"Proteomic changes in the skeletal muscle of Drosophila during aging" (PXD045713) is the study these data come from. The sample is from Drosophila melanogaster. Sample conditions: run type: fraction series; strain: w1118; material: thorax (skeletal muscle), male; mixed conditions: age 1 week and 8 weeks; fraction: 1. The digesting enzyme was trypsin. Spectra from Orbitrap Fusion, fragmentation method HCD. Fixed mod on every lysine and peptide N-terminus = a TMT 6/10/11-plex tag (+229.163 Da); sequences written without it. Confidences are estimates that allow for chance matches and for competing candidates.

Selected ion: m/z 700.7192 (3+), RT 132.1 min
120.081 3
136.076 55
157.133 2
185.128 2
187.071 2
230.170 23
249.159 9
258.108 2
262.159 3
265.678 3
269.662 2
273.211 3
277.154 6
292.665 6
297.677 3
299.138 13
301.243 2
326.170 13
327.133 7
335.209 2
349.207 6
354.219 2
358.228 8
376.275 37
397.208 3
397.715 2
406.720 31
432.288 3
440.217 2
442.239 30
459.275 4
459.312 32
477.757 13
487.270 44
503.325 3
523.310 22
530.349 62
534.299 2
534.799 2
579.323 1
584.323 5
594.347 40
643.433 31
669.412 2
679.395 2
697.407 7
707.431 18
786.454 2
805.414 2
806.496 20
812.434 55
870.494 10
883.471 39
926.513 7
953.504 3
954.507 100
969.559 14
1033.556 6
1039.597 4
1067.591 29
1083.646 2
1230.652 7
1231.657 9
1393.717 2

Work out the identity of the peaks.
y1 +K = 376.275, y2 +M(+15.99) = 523.310, y2^2 = 262.159, y3 +A = 594.347, y3^2 = 297.677, y4 +L = 707.431, y4^2 = 354.219, y5 +Y = 870.494, y6 +Y = 1033.556, b1 +Q = 358.228, b2 +E = 487.270, b3 +P = 584.323, b4 +L = 697.407, b5 +D = 812.434, b6 +A = 883.471, b7 +A = 954.507, b8 +I = 1067.591, b9 +Y = 1230.652, b10 +Y = 1393.717, y2-CH4SO = 459.312, y3-CH4SO = 530.349, y3-CH4SO^2 = 265.678, y4-CH4SO = 643.433, y5-CH4SO = 806.496, y6-CH4SO = 969.559, b4-H2O = 679.395, a2 = 459.275, a4 = 669.412, a7 = 926.513, a8 = 1039.597, int(AI-CO) = 157.133, int(AI) = 185.128, int(DA) = 187.071, int(IY-CO) = 249.159, int(DAA) = 258.108, int(IY) = 277.154, int(YY-CO) = 299.138, int(PLD) = 326.170, int(YY) = 327.133, int(PLDA) = 397.208, int(IYY) = 440.217, immonium Y = 136.076, intact tag = 230.170, b9 13C = 1231.657

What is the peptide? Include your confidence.
QEPLDAAIYYLAM(+15.99)K - confident, 99%